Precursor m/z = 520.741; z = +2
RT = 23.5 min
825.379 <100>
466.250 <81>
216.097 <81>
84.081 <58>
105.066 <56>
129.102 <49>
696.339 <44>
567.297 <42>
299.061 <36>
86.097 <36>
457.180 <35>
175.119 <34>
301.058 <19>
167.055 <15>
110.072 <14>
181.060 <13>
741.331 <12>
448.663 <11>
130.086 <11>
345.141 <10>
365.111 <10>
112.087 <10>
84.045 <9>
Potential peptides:
- SQEETPGHR	confident
Modifications: none; Molecular formula: C41H65N15O17; Share of listed intensity explained: 54%; Cleavages seen: 5 of 8; Species: Macaca mulatta; Order not fixed by the main ion series: S1-Q2, P6-H8
Peak assignments: {"Imm-E-H2O": 84.045, "Imm-H": 110.072, "Imm-R-NH3": 112.087, "y1": 175.119, "b2": 216.097, "b3": 345.141, "y4": 466.250, "y5": 567.297, "y6": 696.339, "y7": 825.379}

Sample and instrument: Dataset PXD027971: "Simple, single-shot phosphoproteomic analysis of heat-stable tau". Species in the dataset: Macaca mulatta and Rattus norvegicus. Conditions of this sample: material: dorsolateral prefrontal cortex; time: 15.5 years of age; age group: young; extract: heat-stable fraction, total lysate (unenriched). The sample was digested using trypsin. Analysis was carried out on Q Exactive.